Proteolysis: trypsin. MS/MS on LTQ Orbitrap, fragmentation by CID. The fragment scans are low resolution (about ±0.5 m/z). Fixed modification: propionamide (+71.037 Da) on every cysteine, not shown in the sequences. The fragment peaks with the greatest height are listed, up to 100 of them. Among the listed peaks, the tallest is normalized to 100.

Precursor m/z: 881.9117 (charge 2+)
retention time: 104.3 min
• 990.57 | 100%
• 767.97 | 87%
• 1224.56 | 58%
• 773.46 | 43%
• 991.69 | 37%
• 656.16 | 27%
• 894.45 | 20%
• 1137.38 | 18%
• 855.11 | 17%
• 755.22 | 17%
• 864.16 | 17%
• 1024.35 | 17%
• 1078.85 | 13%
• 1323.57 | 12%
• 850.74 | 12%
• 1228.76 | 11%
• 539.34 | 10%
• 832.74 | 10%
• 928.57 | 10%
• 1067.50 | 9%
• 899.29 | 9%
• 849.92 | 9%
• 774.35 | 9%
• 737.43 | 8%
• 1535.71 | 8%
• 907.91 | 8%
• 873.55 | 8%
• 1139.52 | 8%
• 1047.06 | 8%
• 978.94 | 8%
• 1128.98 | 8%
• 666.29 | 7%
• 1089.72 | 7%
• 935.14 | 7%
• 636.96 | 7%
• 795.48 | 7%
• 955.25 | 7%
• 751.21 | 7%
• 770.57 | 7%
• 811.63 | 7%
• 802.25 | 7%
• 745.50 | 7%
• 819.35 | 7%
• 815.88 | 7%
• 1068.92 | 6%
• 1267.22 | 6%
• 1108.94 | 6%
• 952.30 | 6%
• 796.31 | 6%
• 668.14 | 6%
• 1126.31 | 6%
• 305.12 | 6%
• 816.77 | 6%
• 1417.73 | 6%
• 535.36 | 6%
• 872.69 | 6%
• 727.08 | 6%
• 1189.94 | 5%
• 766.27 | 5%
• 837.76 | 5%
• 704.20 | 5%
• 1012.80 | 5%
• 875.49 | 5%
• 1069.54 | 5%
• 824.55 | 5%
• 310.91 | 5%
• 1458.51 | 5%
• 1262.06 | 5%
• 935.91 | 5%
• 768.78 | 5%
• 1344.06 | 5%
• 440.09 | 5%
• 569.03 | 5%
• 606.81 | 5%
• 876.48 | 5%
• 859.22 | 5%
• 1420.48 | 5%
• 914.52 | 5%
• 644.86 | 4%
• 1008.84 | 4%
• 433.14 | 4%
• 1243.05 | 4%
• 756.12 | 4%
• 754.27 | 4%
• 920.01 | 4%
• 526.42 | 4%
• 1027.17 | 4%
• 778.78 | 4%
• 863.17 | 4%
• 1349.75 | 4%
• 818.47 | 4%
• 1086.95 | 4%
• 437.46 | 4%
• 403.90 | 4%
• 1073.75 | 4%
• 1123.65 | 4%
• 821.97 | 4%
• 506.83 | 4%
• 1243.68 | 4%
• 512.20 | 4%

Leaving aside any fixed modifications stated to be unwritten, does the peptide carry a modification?
No, nothing to report.

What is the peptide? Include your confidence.
FYEVSFPVQMDDGTK (high, 90%)

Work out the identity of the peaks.
305.12 = y3, 535.36 = y5, 539.34 = b4, 666.29 = y6, 745.50 = a6, 755.22 = b6-18, 756.12 = b6-18 13C, 773.46 = b6, 774.35 = b6 13C, 875.49 = y8-18, 990.57 = y9, 991.69 = y9 13C, 1137.38 = y10, 1224.56 = y11, 1228.76 = b10, 1323.57 = y12